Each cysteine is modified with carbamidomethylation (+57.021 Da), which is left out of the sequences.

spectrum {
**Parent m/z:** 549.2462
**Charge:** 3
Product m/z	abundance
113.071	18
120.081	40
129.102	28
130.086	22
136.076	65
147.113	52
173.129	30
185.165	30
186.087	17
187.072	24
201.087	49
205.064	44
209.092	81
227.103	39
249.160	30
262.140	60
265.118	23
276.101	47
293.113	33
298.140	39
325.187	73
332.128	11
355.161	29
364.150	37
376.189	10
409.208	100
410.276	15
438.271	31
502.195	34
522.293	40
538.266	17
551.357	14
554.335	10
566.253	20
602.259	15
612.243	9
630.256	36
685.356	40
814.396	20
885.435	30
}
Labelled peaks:
| m/z | ion |
|---|---|
| 409.208 | y3 |
| 209.092 | PE-H2O internal |
| 136.076 | imm(Y) |
| 262.140 | y2 |
| 147.113 | y1 |
| 201.087 | EA internal |
| 276.101 | b3 |
| 205.064 | b2 |
| 120.081 | imm(F) |
| 522.293 | y4 |
| 685.356 | y5 |
| 298.140 | APE internal |
| 227.103 | PE internal |
| 364.150 | AEY internal |
| 630.256 | b7 |
| 502.195 | b5 |
| 293.113 | EY internal |
| 885.435 | y7 |
| 355.161 | GAPE internal |
| 129.102 | y1-H2O |
| 265.118 | EY-CO internal |
| 130.086 | y1-NH3 |
| 566.253 | b7-CH4SO |
| 814.396 | y6 |
| 602.259 | a7 |
| 332.128 | MAE internal |
| 376.189 | LFD internal |
| 612.243 | b7-H2O |
Call: M[Oxidation]GAPEAGMAEYLFDK
Estimated confidence: confident, 99%
Formula: C72H108N16O24S2
Precursor mass error: +0.2 ppm
Matched intensity: 77%
Backbone bonds with an ion: 11 of 14
Protein: Ferritin heavy chain (Fth1, P09528)
Residues: 159-173
Protein's organism: Mus musculus
Observed mass: 1644.717 Da

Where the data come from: The sample was sourced from Mus musculus. Recorded for this sample: material: small intestine-derived extracellular vesicles; treatment: high-fat diet; extract: ultracentrifugation and sucrose cushion EV pellet. Cleavage enzyme: trypsin. MS instrument: Q Exactive HF.